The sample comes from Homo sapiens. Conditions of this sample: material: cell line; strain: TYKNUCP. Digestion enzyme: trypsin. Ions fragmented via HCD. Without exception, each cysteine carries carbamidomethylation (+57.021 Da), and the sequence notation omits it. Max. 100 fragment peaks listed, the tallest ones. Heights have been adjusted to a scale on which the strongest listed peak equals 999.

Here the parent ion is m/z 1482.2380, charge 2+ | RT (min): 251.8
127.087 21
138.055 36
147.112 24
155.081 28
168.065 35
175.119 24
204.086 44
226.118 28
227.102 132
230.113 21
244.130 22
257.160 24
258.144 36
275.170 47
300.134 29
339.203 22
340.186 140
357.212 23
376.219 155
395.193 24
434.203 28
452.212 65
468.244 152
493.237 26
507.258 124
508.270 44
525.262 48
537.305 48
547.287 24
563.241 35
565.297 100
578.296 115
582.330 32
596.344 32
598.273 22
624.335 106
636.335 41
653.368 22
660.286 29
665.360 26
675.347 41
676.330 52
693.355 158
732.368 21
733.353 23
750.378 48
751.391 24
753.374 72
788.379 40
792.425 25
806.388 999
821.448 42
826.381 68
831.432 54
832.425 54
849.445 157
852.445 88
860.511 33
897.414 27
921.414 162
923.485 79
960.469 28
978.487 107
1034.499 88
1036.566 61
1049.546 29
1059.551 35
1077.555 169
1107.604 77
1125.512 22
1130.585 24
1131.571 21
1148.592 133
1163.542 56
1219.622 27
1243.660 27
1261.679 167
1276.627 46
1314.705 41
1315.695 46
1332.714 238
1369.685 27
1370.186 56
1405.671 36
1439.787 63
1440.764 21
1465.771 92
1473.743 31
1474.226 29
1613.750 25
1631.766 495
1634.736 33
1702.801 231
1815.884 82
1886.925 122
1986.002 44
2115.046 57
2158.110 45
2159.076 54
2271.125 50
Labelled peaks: 147.112 y1 +K, 275.170 y2 +Q, 376.219 y3 +T, 507.258 y4 +M, 578.296 y5 +A, 806.388 y7 +PM, 921.414 y8 +D, 1034.499 y9 +L, 1163.542 y10 +E, 1276.627 y11 +L, 1405.671 y12 +E, 1631.766 y14 +PE, 1702.801 y15 +A, 1815.884 y16 +L, 1886.925 y17 +A, 1986.002 y18 +V, 2115.046 y19 +E, 2271.125 y21 +GV, 1369.685 y25(2+), 155.081 b2 +GP, 226.118 b3 +A, 452.212 b5 +PE, 565.297 b6 +L, 693.355 b7 +Q, 750.378 b8 +G, 849.445 b9 +V, 978.487 b10 +E, 1077.555 b11 +V, 1148.592 b12 +A, 1261.679 b13 +L, 1332.714 b14 +A, 257.160 y2-H2O, 258.144 y2-NH3, 788.379 y7-H2O, 1613.750 y14-H2O, 434.203 b5-H2O, 547.287 b6-H2O, 675.347 b7-H2O, 676.330 b7-NH3, 732.368 b8-H2O, 733.353 b8-NH3, 831.432 b9-H2O, 832.425 b9-NH3, 960.469 b10-H2O, 1059.551 b11-H2O, 1130.585 b12-H2O, 1131.571 b12-NH3, 1243.660 b13-H2O, 1314.705 b14-H2O, 1315.695 b14-NH3, 127.087 a2, 537.305 a6, 665.360 a7, 821.448 a9, 227.102 int PE, 230.113 int TQ, 300.134 int PMA, 340.186 int PEL, 395.193 int PAPE, 468.244 int PELQ, 525.262 int PELQG, 598.273 int PEELE, 624.335 int PELQGV, 636.335 int PAPELQ, 660.286 int PMAMTQ, 1370.186 y25(2+) isotope
Top candidate: GPAPELQGVEVALAPEELELDPMAMTQK [firm]
Molecular formula: C129H211N31O44S2
Calculated monoisotopic mass: 2962.4668 Da
Mass error: -1.8 ppm
Backbone bonds with an ion: 23 of 27
Organism: Homo sapiens
Observed mass: 2962.461 Da
Order taken from the database: G1-P2, P4-E5, P15-E16, P22-M23